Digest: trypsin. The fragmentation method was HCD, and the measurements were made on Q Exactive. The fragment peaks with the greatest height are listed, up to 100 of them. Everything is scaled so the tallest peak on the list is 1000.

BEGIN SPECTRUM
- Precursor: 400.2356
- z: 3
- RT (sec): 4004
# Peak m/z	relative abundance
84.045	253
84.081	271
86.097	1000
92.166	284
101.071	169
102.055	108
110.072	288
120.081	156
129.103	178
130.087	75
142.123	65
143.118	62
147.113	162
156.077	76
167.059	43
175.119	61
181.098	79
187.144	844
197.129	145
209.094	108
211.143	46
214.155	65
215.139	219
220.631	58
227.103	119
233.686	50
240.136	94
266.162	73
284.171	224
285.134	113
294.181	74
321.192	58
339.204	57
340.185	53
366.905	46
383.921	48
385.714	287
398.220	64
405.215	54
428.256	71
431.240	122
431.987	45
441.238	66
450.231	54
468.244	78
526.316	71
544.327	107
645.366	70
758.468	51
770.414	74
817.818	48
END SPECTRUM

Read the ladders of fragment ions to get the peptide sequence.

Taking the precursor at m/z 400.2356 with its charge of 3+, we get a neutral mass of 1197.685 Da.

y-ion ladder, read starting at the C-terminus, from H2O plus a proton (19.018):
y1 147.113: +128.095 = K
y2 284.171: +137.058 = H
y3 431.240: +147.069 = F
y4 544.327: +113.087 = L/I
y5 645.366: +101.039 = T
y6 758.468: +113.102 = L/I
Last y ion to whole peptide (MH+): 440.22 = residues not identified by this step

b ladder from the N-terminus, baseline proton = 1.007:
b2 215.139: +214.132 = maybe L/I + T; order not shown
b4 441.238: +226.099 = maybe E + P; order not shown

Sequence with mass gaps: <gap 214.132><gap 226.099>LTLFHK. Mass does not tell L from I, so L stands for either.

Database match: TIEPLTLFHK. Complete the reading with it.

TI weighs 214.132, for the gap of 214.132.
EP weighs 226.095, for the gap of 226.099.
The peptide's calculated mass is 1197.676 Da.

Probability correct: 0.99
Peak labels:
* 86.097 = immonium L/I
* 187.144 = a2
* 110.072 = immonium H
* 84.081 = immonium K-NH3
* 84.045 = immonium E-H2O
* 284.171 = y2
* 215.139 = b2
* 129.103 = y1-H2O
* 147.113 = y1
* 120.081 = immonium F
* 197.129 = b2-H2O
* 431.240 = y3
* 227.103 = int. EP
* 285.134 = int. FH
* 209.094 = int. EP-H2O
* 102.055 = immonium E
* 544.327 = y4
* 130.087 = y1-NH3
* 266.162 = y2-H2O
* 428.256 = y7++
* 526.316 = y4-H2O
* 645.366 = y5
* 441.238 = b4
* 398.220 = int. LFH
* 340.185 = int. IEP
* 758.468 = y6
* 211.143 = int. PL